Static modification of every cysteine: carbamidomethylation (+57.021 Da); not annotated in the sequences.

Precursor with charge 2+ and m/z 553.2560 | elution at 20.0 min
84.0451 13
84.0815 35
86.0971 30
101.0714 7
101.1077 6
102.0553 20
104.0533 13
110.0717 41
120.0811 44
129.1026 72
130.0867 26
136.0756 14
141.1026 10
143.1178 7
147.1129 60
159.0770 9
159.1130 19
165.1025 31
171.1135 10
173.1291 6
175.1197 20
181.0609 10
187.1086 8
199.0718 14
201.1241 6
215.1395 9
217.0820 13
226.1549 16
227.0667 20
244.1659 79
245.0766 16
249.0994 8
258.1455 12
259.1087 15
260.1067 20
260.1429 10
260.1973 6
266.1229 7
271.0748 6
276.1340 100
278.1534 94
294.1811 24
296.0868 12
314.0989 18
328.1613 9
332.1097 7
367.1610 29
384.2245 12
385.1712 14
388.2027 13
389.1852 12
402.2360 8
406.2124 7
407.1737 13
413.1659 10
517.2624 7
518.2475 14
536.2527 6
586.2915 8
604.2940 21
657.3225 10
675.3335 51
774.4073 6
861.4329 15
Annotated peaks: y1 at 147.1129 | y2 at 244.1659 | y4 at 402.2360 | y5 at 517.2624 | y6 at 604.2940 | y7 at 675.3335 | y8 at 774.4073 | y9 at 861.4329 | b2 at 245.0766 | b3 at 332.1097 | y1-H2O at 129.1026 | y1-NH3 at 130.0867 | y2-H2O at 226.1549 | y4-H2O at 384.2245 | y7-H2O at 657.3225 | b2-H2O at 227.0667 | b3-H2O at 314.0989 | b4-H2O at 413.1659 | a1 at 102.0553 | a2 at 217.0820 | internal SVA at 258.1455 | immonium E-H2O at 84.0451 | immonium K-NH3 at 84.0815 | immonium K at 101.1077
Best hit: EDSVASDGTPK
Est. probability: 99%
Close rivals: none
Modifications: none | Chemical formula: C44H72N12O21 | Mass error: +3.6 ppm | Explained intensity: 43% | Cleavages seen: 8 of 10 | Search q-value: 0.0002 | Measured neutral mass: 1104.497 Da | Order not shown by the fragments: E1-D2, G8-T9

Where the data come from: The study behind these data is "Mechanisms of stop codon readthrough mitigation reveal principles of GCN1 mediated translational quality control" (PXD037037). Species listed for the study: Caenorhabditis elegans and Homo sapiens. For digestion, trypsin was used. MS instrument: Q Exactive HF | fragmentation: HCD.